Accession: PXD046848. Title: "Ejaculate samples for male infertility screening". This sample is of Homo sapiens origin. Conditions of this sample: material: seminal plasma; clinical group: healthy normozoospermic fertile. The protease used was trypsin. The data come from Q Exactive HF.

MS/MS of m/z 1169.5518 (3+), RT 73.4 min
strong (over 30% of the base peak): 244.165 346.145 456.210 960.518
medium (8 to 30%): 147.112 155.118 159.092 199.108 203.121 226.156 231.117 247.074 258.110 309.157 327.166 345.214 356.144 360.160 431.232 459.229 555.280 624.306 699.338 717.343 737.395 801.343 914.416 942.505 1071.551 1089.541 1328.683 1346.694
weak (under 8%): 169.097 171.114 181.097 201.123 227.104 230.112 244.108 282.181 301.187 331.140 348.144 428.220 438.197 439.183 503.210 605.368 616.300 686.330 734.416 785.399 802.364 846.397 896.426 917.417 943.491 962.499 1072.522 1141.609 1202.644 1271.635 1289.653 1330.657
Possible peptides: not identified